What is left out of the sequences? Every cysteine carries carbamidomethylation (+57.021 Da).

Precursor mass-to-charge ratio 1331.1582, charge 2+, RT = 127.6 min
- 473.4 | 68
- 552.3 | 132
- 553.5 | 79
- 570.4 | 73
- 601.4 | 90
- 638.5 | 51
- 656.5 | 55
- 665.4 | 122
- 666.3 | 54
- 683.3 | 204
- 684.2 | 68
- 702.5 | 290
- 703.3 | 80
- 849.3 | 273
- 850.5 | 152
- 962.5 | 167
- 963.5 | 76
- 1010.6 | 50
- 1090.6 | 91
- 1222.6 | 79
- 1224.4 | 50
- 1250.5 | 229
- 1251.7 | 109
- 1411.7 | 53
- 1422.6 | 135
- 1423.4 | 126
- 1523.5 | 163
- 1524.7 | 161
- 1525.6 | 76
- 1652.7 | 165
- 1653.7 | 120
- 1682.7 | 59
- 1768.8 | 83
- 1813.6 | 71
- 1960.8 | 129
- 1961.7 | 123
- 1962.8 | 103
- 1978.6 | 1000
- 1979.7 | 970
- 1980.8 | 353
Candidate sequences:
* LTGGLQLPNDETGDCQLFTQNLAR: 99%
Molecular formula: C112H181N33O40S
Theoretical neutral mass: 2660.2864 Da
Error: +5.8 ppm
Bonds covered: 13 of 23
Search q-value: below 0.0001
Source protein: D-amino acid dehydrogenase (dadA, P0A6J7)
Assigned peaks:
473.4 → y4
552.3 → b6-H2O
570.4 → b6
601.4 → y5
665.4 → b7-H2O
683.3 → b7
702.5 → y6
703.3 → y6 isotope
849.3 → y7
850.5 → y7 isotope
962.5 → y8
963.5 → y8 isotope
1090.6 → y9
1222.6 → b12-NH3
1224.4 → y22++
1250.5 → y10
1411.7 → b14
1422.6 → y12
1423.4 → y12 isotope
1523.5 → y13
1524.7 → y13 isotope
1652.7 → y14
1653.7 → y14 isotope
1682.7 → b16-NH3
1960.8 → y17-H2O
1961.7 → y17-H2O isotope
1978.6 → y17
1979.7 → y17 isotope

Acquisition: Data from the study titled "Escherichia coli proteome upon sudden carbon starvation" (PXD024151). Source species: Escherichia coli. Sample conditions: material: cells. Protease for the digest: trypsin. The instrument in this experiment was LTQ Orbitrap Elite; ions were fragmented by CID. Expect fragment mass errors of up to 0.5 m/z.